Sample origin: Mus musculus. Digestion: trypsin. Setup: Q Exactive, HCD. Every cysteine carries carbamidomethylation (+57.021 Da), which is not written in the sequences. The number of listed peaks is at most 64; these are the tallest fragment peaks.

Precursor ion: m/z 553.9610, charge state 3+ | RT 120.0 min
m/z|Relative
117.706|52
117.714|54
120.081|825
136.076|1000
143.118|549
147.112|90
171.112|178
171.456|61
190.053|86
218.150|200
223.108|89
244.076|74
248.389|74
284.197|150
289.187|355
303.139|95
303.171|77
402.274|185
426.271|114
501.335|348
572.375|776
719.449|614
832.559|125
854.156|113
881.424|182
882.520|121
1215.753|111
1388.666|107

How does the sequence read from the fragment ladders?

Given a precursor m/z of 553.9610 and a charge of 3+, the neutral mass equals 1658.861 Da.

y series, C-terminal residue first, counted from water plus a proton (19.018):
y1 147.112: +128.094 = K
y2 218.150: +71.038 = A
y3 289.187: +71.037 = A
y4 402.274: +113.087 = L/I
y5 501.335: +99.061 = V
y6 572.375: +71.040 = A
y7 719.449: +147.074 = F
y8 882.520: +163.071 = Y
Going from the last y ion to the whole peptide (MH+): 777.35 = a gap, left open

b ladder, starting at 1.007 for a proton, read from the N-terminus:
b2 171.112: +170.105 = a mass that would fit A + V, or G + L/I
b3 284.197: +113.085 = L/I

Across the two ladders, b 284.197 to the complement of y 882.520: 494.16 = a gap, left open

From these steps alone: <gap 170.105>L<gap 494.16>YFAVLAAK. Mass does not tell L from I, so L stands for either.

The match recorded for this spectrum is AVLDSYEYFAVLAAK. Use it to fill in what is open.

- AV: calculated 170.106, observed 170.105
- DSYE: calculated 494.165, observed 494.16
Total: 1658.856 Da calculated, 1658.861 Da from the precursor.

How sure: 0.99
Interpreted peaks: 136.08 (Y immonium) | 120.08 (F immonium) | 572.38 (y(6)) | 719.45 (y(7)) | 143.12 (a(2)) | 289.19 (y(3)) | 501.34 (y(5)) | 218.15 (y(2)) | 402.27 (y(4)) | 171.11 (b(2)) | 284.20 (b(3)) | 882.52 (y(8)) | 147.11 (y(1))